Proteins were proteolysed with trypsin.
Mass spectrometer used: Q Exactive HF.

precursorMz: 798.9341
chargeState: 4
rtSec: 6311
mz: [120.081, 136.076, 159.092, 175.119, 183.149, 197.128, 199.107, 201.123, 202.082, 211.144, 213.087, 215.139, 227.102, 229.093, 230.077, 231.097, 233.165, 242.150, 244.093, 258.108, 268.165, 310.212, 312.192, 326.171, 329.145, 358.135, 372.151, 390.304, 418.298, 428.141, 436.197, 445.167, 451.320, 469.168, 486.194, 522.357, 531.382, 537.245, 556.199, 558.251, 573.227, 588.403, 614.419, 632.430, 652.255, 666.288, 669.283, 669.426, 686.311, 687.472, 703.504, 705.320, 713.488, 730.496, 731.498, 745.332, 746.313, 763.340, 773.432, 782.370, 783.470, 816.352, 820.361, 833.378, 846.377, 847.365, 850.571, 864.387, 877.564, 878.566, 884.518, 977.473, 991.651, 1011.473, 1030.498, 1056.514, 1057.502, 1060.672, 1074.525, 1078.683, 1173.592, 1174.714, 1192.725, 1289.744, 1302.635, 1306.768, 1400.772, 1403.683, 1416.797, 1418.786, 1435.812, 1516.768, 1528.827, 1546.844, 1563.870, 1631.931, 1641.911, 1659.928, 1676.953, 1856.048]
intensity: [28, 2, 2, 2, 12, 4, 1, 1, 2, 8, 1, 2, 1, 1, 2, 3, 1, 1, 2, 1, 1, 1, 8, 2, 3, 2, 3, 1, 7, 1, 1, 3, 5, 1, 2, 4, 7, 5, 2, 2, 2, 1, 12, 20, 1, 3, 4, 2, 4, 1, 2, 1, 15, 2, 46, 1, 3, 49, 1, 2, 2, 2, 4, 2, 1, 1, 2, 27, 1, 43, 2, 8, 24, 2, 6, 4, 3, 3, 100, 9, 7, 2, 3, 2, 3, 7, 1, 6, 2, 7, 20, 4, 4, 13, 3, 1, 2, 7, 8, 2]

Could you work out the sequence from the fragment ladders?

The precursor, m/z 798.9341 with charge state 4+, has neutral mass 3191.707 Da.

y ions, from the C-terminus, starting at water plus a proton (19.018):
y1 175.119: +156.101 = R
y3 436.197: +261.078 = a gap consistent with C(+57.02) + T, or M(+15.99) + N
y4 537.245: +101.048 = T
y5 666.288: +129.043 = E
y6 763.340: +97.052 = P
y7 864.387: +101.047 = T
y8 977.473: +113.086 = L/I
y9 1074.525: +97.052 = P
y10 1173.592: +99.067 = V
y11 1302.635: +129.043 = E
y12 1403.683: +101.048 = T
y13 1516.768: +113.085 = L/I
Between the last y ion and the whole peptide (MH+): 1675.95 = a gap (residues unknown)

The b ladder begins at 1.007 (a proton) and is read from the N-terminus:
b1 418.298: +417.291 = L/I with the terminal +304.21
b2 531.382: +113.084 = L/I
b3 632.430: +101.048 = T
b4 731.498: +99.068 = V
b5 878.566: +147.068 = F
b6 991.651: +113.085 = L/I
b7 1078.683: +87.032 = S
b8 1192.725: +114.042 = N
b9 1306.768: +114.043 = N
b10 1435.812: +129.044 = E
b11 1563.870: +128.058 = Q
b12 1676.953: +113.083 = L/I

So far the sequence reads [TMTpro]-LLTVFLSNNEQLLTEVPLTPET{261.078}R, with masses in place of the unread parts. Each L may be isoleucine.

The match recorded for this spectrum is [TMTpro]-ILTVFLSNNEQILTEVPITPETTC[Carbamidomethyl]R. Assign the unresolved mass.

261.078 = TC[Carbamidomethyl] (calculated 261.078)
Whole peptide: calculated 3191.707 Da, measured 3191.707.

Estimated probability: 0.99
Identified fragments:
  120.081 imm. F
  175.119 y1+
  183.149 int PI-CO
  197.128 int VP
  199.107 int TP
  201.123 int TV
  202.082 int SN
  211.144 int PI
  213.087 int TE-H2O
  215.139 int LT
  227.102 int PE
  229.093 int NN
  231.097 int TE
  242.150 int QI
  244.093 int NE
  258.108 int EQ
  310.212 int VPI
  312.192 int PIT
  326.171 int EVP
  358.135 int NNE
  372.151 int NEQ
  390.304 a1+
  418.298 b1+
  436.197 y3+
  445.167 int SNNE
  486.194 int NNEQ
  531.382 b2+
  537.245 y4+
  614.419 b3-H2O+
  632.430 b3+
  666.288 y5+
  703.504 a4+
  713.488 b4-H2O+
  731.498 b4+
  745.332 y6-H2O+
  746.313 y6-NH3+
  763.340 y6+
  846.377 y7-H2O+
  847.365 y7-NH3+
  850.571 a5+
  864.387 y7+
  878.566 b5+
  977.473 y8+
  991.651 b6+
  1056.514 y9-H2O+
  1057.502 y9-NH3+
  1060.672 b7-H2O+
  1074.525 y9+
  1078.683 b7+
  1173.592 y10+
  1174.714 b8-H2O+
  1192.725 b8+
  1289.744 b9-NH3+
  1302.635 y11+
  1306.768 b9+
  1403.683 y12+
  1418.786 b10-NH3+
  1435.812 b10+
  1516.768 y13+
  1546.844 b11-NH3+
  1563.870 b11+
  1659.928 b12-NH3+
  1676.953 b12+